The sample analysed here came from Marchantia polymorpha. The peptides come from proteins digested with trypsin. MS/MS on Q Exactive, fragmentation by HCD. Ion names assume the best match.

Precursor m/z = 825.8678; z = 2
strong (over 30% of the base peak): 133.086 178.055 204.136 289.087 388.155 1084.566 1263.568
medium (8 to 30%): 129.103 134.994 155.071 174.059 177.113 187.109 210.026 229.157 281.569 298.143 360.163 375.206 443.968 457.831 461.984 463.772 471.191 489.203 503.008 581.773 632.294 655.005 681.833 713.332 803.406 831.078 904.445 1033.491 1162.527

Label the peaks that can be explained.
y(2) +GK = 204.136 | y(7) = 803.406 | y(8) +T = 904.445 | y(9) +E = 1033.491 | y(10) +E = 1162.527 | y(10)++ = 581.773 | y(11) +T = 1263.568 | y(11)++ = 632.294 | y(12)++ +V = 681.833 | b(1) +[Acetyl]-M = 174.059 | b(2) +D = 289.087 | b(3) +V = 388.155 | b(4) +T = 489.203 | y(1)-H2O = 129.103 | y(2)-NH3 = 187.109 | b(4)-H2O = 471.191 | a(3) = 360.163

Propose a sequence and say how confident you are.
[Acetyl]-MDVTEETEARQDGK 0.99

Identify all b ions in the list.
b1, b2, b3 and b4.

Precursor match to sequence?
The computed m/z is 825.8674; the error is therefore +0.5 ppm.

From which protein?
26S proteasome regulatory subunit RPN7 (AXG93_2018s1130, A0A176WFP0), residues 1 to 14.